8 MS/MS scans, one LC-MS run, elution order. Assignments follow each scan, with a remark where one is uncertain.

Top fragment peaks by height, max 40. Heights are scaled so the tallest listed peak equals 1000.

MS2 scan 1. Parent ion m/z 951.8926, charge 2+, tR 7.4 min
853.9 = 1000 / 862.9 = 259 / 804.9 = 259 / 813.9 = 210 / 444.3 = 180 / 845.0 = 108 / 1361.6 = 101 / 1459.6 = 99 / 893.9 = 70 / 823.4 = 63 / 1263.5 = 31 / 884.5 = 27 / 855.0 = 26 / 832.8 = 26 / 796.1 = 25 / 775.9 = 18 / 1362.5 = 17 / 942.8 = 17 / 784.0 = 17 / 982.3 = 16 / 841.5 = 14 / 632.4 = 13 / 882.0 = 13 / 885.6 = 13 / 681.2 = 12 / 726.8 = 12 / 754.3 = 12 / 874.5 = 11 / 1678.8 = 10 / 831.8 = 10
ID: [TMT6plex]-VDGPRS[Phospho]PS[Phospho]YGRS[Phospho]R, 65%; else [TMT6plex]-VDGPRS[Phospho]PSY[Phospho]GRS[Phospho]R, 10%; else [TMT6plex]-VDGPRS[Phospho]PS[Phospho]Y[Phospho]GRSR, 10%
The doubt is over which residue is modified.
Explained peaks, taking the likeliest candidate: 444.3 = b2, 823.4 = b6-H3PO4, 884.5 = y7-H3PO4, 885.6 = y7-H3PO4+i, 1361.6 = y11-H3PO4, 1362.5 = y11-H3PO4+i, 1459.6 = y11

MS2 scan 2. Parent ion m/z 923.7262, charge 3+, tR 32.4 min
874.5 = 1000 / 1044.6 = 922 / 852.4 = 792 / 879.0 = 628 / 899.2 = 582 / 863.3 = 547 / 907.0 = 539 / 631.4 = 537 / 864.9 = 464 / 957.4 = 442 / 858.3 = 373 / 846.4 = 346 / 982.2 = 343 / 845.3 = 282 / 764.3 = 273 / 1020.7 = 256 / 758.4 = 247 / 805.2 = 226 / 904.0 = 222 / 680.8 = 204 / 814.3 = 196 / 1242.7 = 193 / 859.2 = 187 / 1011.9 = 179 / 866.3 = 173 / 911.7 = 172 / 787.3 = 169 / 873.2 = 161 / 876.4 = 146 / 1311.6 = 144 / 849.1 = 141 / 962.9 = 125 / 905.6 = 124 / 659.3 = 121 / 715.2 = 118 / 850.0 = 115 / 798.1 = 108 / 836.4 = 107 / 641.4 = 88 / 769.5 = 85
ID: [TMT6plex]-ALSSAVQASPTS[Phospho]PGGS[Phospho]PSS[Phospho]PSSGQR, 75%; else [TMT6plex]-ALSSAVQASPTS[Phospho]PGGS[Phospho]PS[Phospho]SPSSGQR, 10%
The doubt is over which residue is modified.
Explained peaks, taking the likeliest candidate: 631.4 = y6, 641.4 = b5-H2O, 659.3 = b5, 680.8 = y13^2, 715.2 = y14-H3PO4^2, 758.4 = b6, 764.3 = y14^2, 787.3 = y8-H3PO4, 798.1 = y7, 845.3 = b16-H3PO4^2, 863.3 = y16^2, 907.0 = y17^2, 957.4 = b8, 982.2 = y9, 1044.6 = b9, 1242.7 = b11, 1311.6 = b12-H3PO4

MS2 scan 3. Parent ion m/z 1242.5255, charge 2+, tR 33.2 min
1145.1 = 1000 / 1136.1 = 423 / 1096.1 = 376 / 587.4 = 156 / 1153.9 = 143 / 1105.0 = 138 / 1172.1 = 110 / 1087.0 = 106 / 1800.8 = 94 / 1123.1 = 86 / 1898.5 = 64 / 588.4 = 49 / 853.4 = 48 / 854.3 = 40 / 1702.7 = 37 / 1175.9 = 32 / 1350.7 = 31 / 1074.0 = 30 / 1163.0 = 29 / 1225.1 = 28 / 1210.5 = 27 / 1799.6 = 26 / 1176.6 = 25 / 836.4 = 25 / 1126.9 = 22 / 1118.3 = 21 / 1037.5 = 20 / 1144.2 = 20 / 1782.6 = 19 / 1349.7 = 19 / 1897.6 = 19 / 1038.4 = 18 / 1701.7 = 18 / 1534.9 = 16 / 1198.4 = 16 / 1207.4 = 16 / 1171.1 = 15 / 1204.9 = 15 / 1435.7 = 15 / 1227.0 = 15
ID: [TMT6plex]-K[TMT6plex]PS[Phospho]TS[Phospho]DDS[Phospho]DSNFEK[TMT6plex], 45%; else [TMT6plex]-K[TMT6plex]PST[Phospho]S[Phospho]DDS[Phospho]DSNFEK[TMT6plex], 35%
The doubt is over which residue is modified.
Explained peaks, taking the likeliest candidate: 587.4 = b1, 588.4 = b1+i, 836.4 = y5-NH3, 853.4 = y5, 1037.5 = y7-H3PO4, 1118.3 = y7-NH3, 1349.7 = b7, 1702.7 = y12-H3PO4, 1799.6 = y13-H3PO4, 1800.8 = y12

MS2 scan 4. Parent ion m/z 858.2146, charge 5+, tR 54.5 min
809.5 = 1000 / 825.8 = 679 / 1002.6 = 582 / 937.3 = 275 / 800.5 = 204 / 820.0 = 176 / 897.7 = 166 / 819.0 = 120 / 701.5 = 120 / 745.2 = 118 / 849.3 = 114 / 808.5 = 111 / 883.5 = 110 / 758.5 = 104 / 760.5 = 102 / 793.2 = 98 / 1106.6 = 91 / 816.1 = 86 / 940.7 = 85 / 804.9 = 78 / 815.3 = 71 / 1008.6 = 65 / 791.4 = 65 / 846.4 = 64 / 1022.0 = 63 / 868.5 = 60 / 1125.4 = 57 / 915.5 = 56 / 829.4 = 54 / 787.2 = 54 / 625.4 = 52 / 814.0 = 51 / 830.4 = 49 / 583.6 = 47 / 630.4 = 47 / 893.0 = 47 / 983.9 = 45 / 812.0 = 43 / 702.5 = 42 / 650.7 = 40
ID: [TMT6plex]-VSTLAGPSSDDENEEES[Phospho]K[TMT6plex]PEK[TMT6plex]EDEPQEDAK[TMT6plex] with an M+1 precursor, 10%; else [TMT6plex]-VSTLAGPS[Phospho]SDDENEEESK[TMT6plex]PEK[TMT6plex]EDEPQEDAK[TMT6plex] with an M+1 precursor, 10%; else [TMT6plex]-VSTLAGPSS[Phospho]DDENEEESK[TMT6plex]PEK[TMT6plex]EDEPQEDAK[TMT6plex] with an M+1 precursor, 10%
The doubt is over which residue is modified.
Explained peaks, taking the likeliest candidate: 630.4 = b4, 701.5 = b5, 702.5 = b5+i, 758.5 = b6

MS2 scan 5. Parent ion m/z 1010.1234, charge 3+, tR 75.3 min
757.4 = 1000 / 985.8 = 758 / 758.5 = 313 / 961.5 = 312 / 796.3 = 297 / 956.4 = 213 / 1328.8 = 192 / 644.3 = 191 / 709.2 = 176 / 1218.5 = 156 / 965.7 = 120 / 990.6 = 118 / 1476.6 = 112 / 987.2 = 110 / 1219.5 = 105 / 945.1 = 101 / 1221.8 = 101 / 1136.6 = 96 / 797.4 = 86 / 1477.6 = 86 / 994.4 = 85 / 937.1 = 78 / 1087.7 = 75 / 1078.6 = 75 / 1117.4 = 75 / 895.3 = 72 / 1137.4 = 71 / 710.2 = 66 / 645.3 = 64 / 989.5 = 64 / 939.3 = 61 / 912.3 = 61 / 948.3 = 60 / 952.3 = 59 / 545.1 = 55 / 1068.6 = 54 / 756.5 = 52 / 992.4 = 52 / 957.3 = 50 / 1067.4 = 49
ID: [TMT6plex]-DSLVLPPTQSSSDSS[Phospho]PPEVSGPSSSQM[Oxidation], 45%; else [TMT6plex]-DSLVLPPTQSSS[Phospho]DSSPPEVSGPSSSQM[Oxidation], 10%; else [TMT6plex]-DSLVLPPTQSS[Phospho]SDSSPPEVSGPSSSQM[Oxidation], 10%; else [TMT6plex]-DSLVLPPTQSSSDS[Phospho]SPPEVSGPSSSQM[Oxidation], 10%
The doubt is over which residue is modified.
Explained peaks, taking the likeliest candidate: 545.1 = b3, 644.3 = b4, 645.3 = b4+i, 709.2 = y7, 710.2 = y7+i, 757.4 = b5, 758.5 = b5+i, 796.3 = y8, 797.4 = y8+i, 895.3 = y9, 994.4 = b17-H2O^2 or b17-NH3^2, 1067.4 = b18^2, 1218.5 = y12, 1219.5 = y12+i

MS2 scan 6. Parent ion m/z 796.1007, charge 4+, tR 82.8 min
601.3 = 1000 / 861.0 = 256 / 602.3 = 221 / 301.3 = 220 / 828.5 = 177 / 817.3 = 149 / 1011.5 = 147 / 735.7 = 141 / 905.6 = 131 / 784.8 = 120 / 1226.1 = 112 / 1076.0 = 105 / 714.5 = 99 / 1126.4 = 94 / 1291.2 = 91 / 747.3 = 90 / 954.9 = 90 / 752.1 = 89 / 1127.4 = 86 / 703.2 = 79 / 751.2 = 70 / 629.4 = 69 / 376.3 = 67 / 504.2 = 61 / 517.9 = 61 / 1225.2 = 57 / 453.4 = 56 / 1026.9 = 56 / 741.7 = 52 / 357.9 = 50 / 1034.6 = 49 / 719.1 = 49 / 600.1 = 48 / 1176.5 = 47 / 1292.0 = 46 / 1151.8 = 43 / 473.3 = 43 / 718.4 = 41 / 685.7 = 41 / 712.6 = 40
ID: [TMT6plex]-TAVQYIES[Phospho]S[Phospho]DS[Phospho]EEIETSELPQK[TMT6plex], 80%
Explained peaks: 301.3 = y3^2, 357.9 = y4^2, 376.3 = y1, 473.3 = a3, 504.2 = y2, 601.3 = y3, 602.3 = y3+i, 629.4 = b4, 714.5 = y4, 817.3 = b11-H2O^2 or b11-NH3^2, 905.6 = b6 or b13-H3PO4^2, 954.9 = b13^2, 1011.5 = b14^2, 1026.9 = b15-H3PO4^2, 1034.6 = b7, 1076.0 = b15^2, 1126.4 = b16^2, 1291.2 = b19^2

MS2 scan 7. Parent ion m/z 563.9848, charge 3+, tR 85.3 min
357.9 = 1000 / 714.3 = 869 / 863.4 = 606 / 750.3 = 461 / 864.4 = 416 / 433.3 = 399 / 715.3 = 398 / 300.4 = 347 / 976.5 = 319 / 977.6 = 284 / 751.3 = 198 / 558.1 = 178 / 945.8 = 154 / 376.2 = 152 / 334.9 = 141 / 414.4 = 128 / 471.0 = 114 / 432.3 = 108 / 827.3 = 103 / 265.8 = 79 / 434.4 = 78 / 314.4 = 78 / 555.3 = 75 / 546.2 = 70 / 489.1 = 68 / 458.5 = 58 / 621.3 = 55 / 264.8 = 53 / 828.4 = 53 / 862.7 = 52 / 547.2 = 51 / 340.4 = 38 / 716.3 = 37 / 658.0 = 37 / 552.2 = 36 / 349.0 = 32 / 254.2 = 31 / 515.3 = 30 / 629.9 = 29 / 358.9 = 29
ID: [TMT6plex]-EVYELLDS[Dehydrated]PGK[TMT6plex], 90%
PTMs: a TMT 6/10/11-plex tag on the N-terminus, dehydration on S8 and a TMT 6/10/11-plex tag on K11
Explained peaks: 265.8 = y3^2, 300.4 = y4^2, 357.9 = y5^2, 376.2 = y1, 414.4 = y6^2, 432.3 = b5^2, 433.3 = y2, 434.4 = y2+i, 471.0 = y7^2, 546.2 = b7^2, 558.1 = precursor-H2O^3, 621.3 = b3, 714.3 = y5, 715.3 = y5+i, 750.3 = b4, 751.3 = b4+i, 827.3 = y6, 828.4 = y6+i, 863.4 = b5, 864.4 = b5+i, 976.5 = b6

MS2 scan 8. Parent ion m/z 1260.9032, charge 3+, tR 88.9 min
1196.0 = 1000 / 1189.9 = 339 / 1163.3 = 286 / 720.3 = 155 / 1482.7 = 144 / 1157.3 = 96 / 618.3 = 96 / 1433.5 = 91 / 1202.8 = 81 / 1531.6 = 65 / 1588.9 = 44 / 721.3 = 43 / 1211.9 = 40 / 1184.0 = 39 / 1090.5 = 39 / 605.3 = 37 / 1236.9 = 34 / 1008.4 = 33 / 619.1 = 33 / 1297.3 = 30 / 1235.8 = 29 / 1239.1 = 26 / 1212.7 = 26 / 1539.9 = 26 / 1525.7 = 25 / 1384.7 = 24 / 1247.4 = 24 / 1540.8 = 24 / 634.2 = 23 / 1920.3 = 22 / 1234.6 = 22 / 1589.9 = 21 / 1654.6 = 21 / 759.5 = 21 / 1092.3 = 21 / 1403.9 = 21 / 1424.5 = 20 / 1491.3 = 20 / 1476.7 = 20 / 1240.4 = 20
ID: [TMT6plex]-YLVDGTK[TMT6plex]PNAGS[Phospho]EEIS[Phospho]S[Phospho]EDDELVEEK[TMT6plex], 70%
Explained peaks: 605.3 = b3, 618.3 = b7^2, 634.2 = y3, 720.3 = b4, 721.3 = b4+i, 1008.4 = b15-H3PO4^2, 1090.5 = y7, 1235.8 = b7, 1297.3 = b19-H3PO4^2, 1482.7 = y22-H3PO4^2, 1525.7 = b23-H3PO4^2, 1539.9 = y23-H3PO4^2, 1654.6 = b25-H3PO4^2

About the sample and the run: This sample is of Homo sapiens origin. Sample conditions: strain: HEK293T; material: cells; extract: phosphopeptide enrichment (Fe-NTA); fraction: 4. Digestion protease: trypsin. The fragmentation method was CID, and the measurements were made on Orbitrap Fusion Lumos. The fragment scans are low resolution (about ±0.5 m/z).